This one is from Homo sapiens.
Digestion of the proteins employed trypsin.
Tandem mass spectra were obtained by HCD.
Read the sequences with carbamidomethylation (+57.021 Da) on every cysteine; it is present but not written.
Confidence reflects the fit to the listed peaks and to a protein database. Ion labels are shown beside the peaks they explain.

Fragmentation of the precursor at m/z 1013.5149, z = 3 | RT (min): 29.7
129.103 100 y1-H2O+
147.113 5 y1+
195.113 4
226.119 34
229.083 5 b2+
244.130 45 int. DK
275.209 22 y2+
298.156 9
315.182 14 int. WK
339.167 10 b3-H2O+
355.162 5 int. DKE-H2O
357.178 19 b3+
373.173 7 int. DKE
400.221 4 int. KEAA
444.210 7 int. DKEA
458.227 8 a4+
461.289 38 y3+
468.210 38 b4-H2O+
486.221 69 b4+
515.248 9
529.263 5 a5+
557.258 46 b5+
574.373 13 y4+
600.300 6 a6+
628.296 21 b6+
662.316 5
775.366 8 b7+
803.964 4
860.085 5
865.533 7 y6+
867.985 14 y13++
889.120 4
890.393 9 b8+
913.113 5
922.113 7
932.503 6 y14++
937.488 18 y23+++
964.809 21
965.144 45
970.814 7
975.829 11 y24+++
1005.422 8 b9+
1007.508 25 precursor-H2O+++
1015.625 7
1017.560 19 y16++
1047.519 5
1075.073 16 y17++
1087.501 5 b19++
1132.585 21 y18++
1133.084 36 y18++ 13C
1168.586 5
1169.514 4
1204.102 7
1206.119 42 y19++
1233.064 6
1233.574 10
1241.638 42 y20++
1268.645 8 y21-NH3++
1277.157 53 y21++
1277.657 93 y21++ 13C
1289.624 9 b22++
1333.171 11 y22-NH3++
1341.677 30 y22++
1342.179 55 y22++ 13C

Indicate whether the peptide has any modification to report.
Yes, namely acetylation on the N-terminus.

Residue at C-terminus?
K, lysine.

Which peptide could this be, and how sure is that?
- (ac)-ADKEAAFDDAVEERVINEEYKIWKK (prob. 0.99)